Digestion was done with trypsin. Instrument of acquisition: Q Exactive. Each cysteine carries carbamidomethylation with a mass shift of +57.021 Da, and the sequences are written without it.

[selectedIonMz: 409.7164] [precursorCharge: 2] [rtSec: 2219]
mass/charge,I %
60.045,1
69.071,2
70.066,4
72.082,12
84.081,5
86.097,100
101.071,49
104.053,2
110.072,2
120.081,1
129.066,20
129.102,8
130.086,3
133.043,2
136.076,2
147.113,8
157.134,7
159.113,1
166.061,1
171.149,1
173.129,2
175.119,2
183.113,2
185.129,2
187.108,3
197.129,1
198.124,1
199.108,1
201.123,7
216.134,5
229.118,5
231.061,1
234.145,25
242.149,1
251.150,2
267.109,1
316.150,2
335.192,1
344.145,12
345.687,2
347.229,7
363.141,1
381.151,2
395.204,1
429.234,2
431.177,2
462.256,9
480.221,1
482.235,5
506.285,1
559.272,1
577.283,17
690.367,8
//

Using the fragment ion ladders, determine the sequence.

The precursor at m/z 409.7164, charge 2+, has a neutral mass of 817.418 Da.

We read the y series from the C-terminus, starting from water plus a proton (19.018):
y1 147.113: +128.095 = K
y2 234.145: +87.032 = S
y3 347.229: +113.084 = L/I
y4 462.256: +115.027 = D
y5 577.283: +115.027 = D
y6 690.367: +113.084 = L/I
Intact peptide (MH+) less the final y ion: 128.06 = a mass that would fit Q, or A + G

b series, read from the N-terminus, beginning at a proton (1.007):
b(n) 129.066: +128.059 = a mass that would fit Q, or A + G
b(n) 242.149: +113.083 = L/I

Putting the steps together: [128.059 Da]LDDLSK. This is not a full sequence. L is written for L/I.

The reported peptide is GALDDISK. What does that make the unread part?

GA accounts for the 128.059 gap (calc. 128.059).
Total: 817.418 Da calculated, 817.418 Da from the precursor.

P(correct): 99%
Assignments: {"imm S": 60.045, "imm K-NH3": 84.081, "imm L/I": 86.097, "a2": 101.071, "b2": 129.066, "y1-H2O": 129.102, "y1-NH3": 130.086, "y1": 147.113, "int. AL-CO": 157.134, "int. IS-CO": 173.129, "int. IS-H2O": 183.113, "int. AL": 185.129, "int. IS": 201.123, "y2-H2O": 216.134, "int. LD": 229.118, "int. DD": 231.061, "y2": 234.145, "b3": 242.149, "int. DIS": 316.150, "int. LDD": 344.145, "y6^2+": 345.687, "y3": 347.229, "int. DDIS": 431.177, "y4": 462.256, "y5-H2O": 559.272, "y5": 577.283, "y6": 690.367}